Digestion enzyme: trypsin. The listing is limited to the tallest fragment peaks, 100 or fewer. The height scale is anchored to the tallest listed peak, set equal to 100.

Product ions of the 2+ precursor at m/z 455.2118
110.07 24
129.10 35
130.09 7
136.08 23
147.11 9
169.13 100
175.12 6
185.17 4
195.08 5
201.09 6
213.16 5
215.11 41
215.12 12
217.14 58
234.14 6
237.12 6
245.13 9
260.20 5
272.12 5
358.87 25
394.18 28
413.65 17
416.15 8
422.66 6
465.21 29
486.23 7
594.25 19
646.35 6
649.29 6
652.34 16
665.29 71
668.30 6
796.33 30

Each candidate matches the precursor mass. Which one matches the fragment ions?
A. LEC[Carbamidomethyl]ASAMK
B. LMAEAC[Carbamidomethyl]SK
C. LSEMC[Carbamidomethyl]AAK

B, namely LMAEAC[Carbamidomethyl]SK. The b and y ions that match come to 2 for A, 8 for B and 2 for C.

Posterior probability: 99%
Annotation:
| m/z | ion |
|---|---|
| 665.29 | y6 |
| 217.14 | a2 |
| 129.10 | y1-H2O |
| 796.33 | y7 |
| 465.21 | y4 |
| 394.18 | y3 |
| 594.25 | y5 |
| 147.11 | y1 |
| 245.13 | b2 |
| 130.09 | y1-NH3 |
| 201.09 | internal AE |
| 234.14 | y2 |
| 272.12 | internal AEA |